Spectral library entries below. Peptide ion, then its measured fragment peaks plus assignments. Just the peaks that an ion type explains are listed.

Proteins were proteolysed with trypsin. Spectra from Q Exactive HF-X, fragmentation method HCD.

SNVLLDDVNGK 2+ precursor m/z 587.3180
- 972.5488 0.10 [y9]
- 873.4789 0.38 [y8]
- 856.4510 0.03 [b8]
- 760.3939 0.44 [y7]
- 743.3692 0.03 [y7-NH3]
- 742.3883 0.01 [y7-H2O]
- 647.3083 0.25 [y6]
- 630.2792 0.02 [y6-NH3]
- 629.2956 0.01 [y6-H2O]
- 532.2803 0.11 [y5]
- 527.3266 0.01 [b5]
- 515.2509 0.01 [y5-NH3]
- 510.3026 0.01 [b5-NH3]
- 457.2354 0.03 [internal LLDD]
- 443.2213 0.02 [internal LDDV]
- 417.2513 0.07 [y4]
- 414.2403 0.07 [b4]
- 400.2267 0.02 [y4-NH3]
- 397.2143 0.03 [b4-NH3]
- 396.2298 0.01 [b4-H2O]
- 386.2455 0.02 [a4]
- 344.1498 0.04 [internal LDD]
- 330.1335 0.01 [internal DDV]
- 318.1814 0.18 [y3]
- 301.1549 0.48 [b3]
- 284.1264 0.04 [b3-NH3]
- 283.1425 0.03 [b3-H2O]
- 273.1596 0.06 [a3]
- 227.1781 0.01 [internal LL]
- 214.1209 0.02 [internal NV]
- 213.1626 0.04 [internal VL]
- 204.1372 0.05 [y2]
- 202.0850 1.00 [b2]
- 199.1832 0.02 [internal LL-CO]
- 186.1262 0.03 [y2-H2O]
- 185.1676 0.05 [internal VL-CO]
- 185.0583 0.08 [b2-NH3]
- 184.0738 0.01 [b2-H2O]
- 174.0897 0.05 [a2]
- 147.1146 0.02 [y1]
- 129.1043 0.02 [y1-H2O]
Estimated probability: 99%

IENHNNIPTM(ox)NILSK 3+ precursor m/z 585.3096
- 919.5045 0.77 [y8]
- 901.4927 0.17 [y8-H2O]
- 855.5060 0.42 [y8-CH4SO]
- 835.4188 0.27 [b7]
- 822.4525 0.16 [y7]
- 818.3931 0.07 [b7-NH3]
- 807.4197 0.06 [a7]
- 758.4514 0.08 [y7-CH4SO]
- 722.3306 1.00 [b6]
- 705.3026 0.16 [b6-NH3]
- 704.3188 0.06 [b6-H2O]
- 694.3385 0.12 [a6]
- 608.2890 0.12 [b5]
- 574.3617 0.05 [y5]
- 573.2781 0.13 [internal PTM(ox)NI]
- 494.2401 0.05 [b4]
- 480.1983 0.09 [internal NHNN]
- 460.2554 0.40 [y8 2+]
- 460.1895 0.07 [internal PTM(ox)N]
- 451.2510 0.04 [y8-H2O 2+]
- 428.2557 0.08 [y8-CH4SO 2+]
- 366.1570 0.05 [internal NHN]
- 361.6695 0.29 [b6 2+]
- 353.1522 0.09 [b6-NH3 2+]
- 347.2345 0.09 [y3]
- 243.1371 0.24 [b2]
- 234.1480 0.15 [y2]
- 215.1420 0.25 [a2]
- 147.1151 0.09 [y1]
- 129.1041 0.09 [y1-H2O]
- 110.0729 0.07 [Imm-H]
- 102.0567 0.14 [Imm-E]
Estimated probability: 99%

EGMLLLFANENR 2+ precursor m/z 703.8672
- 1089.6177 0.18 [y9]
- 976.5343 0.53 [y8]
- 959.5057 0.03 [y8-NH3]
- 863.4484 1.00 [y7]
- 846.4199 0.04 [y7-NH3]
- 750.3629 0.91 [y6]
- 733.3356 0.05 [y6-NH3]
- 603.2913 0.45 [y5]
- 586.2630 0.03 [y5-NH3]
- 544.2872 0.10 [b5]
- 532.2545 0.15 [y4]
- 526.2731 0.08 [b5-H2O]
- 516.2945 0.07 [a5]
- 515.2255 0.03 [y4-NH3]
- 431.2007 0.18 [b4]
- 418.2082 0.04 [y3]
- 415.2425 0.03 [internal GMLL]
- 413.1908 0.19 [b4-H2O]
- 403.2068 0.11 [a4]
- 358.2215 0.02 [internal MLL]
- 318.1161 0.46 [b3]
- 302.1571 0.09 [internal GML]
- 300.1052 0.14 [b3-H2O]
- 290.1202 0.05 [a3]
- 289.1659 0.13 [y2]
- 272.1392 0.03 [y2-NH3]
- 245.1339 0.04 [internal ML]
- 244.0965 0.02 [internal NE]
- 227.1787 0.12 [internal LL]
- 217.1397 0.04 [internal ML-CO]
- 199.1834 0.09 [internal LL-CO]
- 189.0721 0.03 [internal GM]
- 187.0741 0.26 [b2]
- 175.1216 0.08 [y1]
- 169.0641 0.05 [b2-H2O]
- 120.0826 0.03 [Imm-F]
- 104.0546 0.22 [Imm-M]
Estimated probability: 99%

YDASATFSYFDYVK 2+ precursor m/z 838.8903
- 1398.6797 0.12 [y12]
- 1327.6436 0.18 [y11]
- 1240.6062 0.20 [y10]
- 1169.5680 0.43 [y9]
- 1068.5190 0.32 [y8]
- 921.4484 0.36 [y7]
- 834.4120 0.14 [y6]
- 671.3503 0.16 [y5]
- 524.2779 0.18 [y4]
- 437.1716 0.11 [b4]
- 426.1720 0.10 [internal YFD]
- 419.1614 0.21 [b4-H2O]
- 409.2486 0.16 [y3]
- 350.1389 0.29 [b3]
- 345.1459 0.06 [internal DASA]
- 279.1014 1.00 [b2]
- 251.1057 0.34 [a2]
- 246.1847 0.23 [y2]
- 147.1149 0.28 [y1]
- 136.0777 0.82 [Imm-Y]
- 130.0884 0.11 [y1-NH3]
- 129.1043 0.14 [y1-H2O]
- 120.0828 0.19 [Imm-F]
Estimated probability: 99%

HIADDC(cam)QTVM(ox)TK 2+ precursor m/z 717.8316
- 1297.5999 0.08 [y11]
- 1187.5018 0.03 [b10]
- 1184.5103 0.49 [y10]
- 1166.4978 0.03 [y10-H2O]
- 1120.5116 0.27 [y10-CH4SO]
- 1113.4639 0.08 [y9]
- 1049.4696 0.04 [y9-CH4SO]
- 1040.4592 0.08 [b9]
- 1022.4496 0.04 [b9-H2O]
- 1012.4708 0.03 [a9]
- 998.4418 0.05 [y8]
- 941.3920 0.03 [b8]
- 934.4417 0.03 [y8-CH4SO]
- 923.3777 0.03 [b8-H2O]
- 883.4145 0.06 [y7]
- 840.3443 0.03 [b7]
- 819.4094 0.03 [y7-CH4SO]
- 708.8317 0.07 [parent-H2O 2+]
- 685.8318 0.41 [parent-CH4SO 2+]
- 595.3215 0.05 [y5]
- 552.2456 0.06 [b5]
- 531.3196 0.01 [y5-CH4SO]
- 511.7301 0.04 [b9-H2O 2+]
- 494.2746 0.06 [y4]
- 471.2023 0.04 [b8 2+]
- 462.1941 0.04 [b8-H2O 2+]
- 437.2217 0.05 [b4]
- 430.2702 0.03 [y4-CH4SO]
- 395.2017 0.17 [y3]
- 377.1943 0.02 [y3-H2O]
- 331.2021 0.05 [y3-CH4SO]
- 322.1917 0.06 [b3]
- 304.1808 0.09 [b3-H2O]
- 251.1540 0.75 [b2]
- 248.1639 0.10 [y2]
- 230.1530 0.02 [y2-H2O]
- 223.1587 1.00 [a2]
- 185.1308 0.01 [internal IA]
- 147.1146 0.04 [y1]
- 130.0882 0.03 [y1-NH3]
- 129.1044 0.05 [y1-H2O]
- 110.0733 0.45 [Imm-H]
Estimated probability: 99%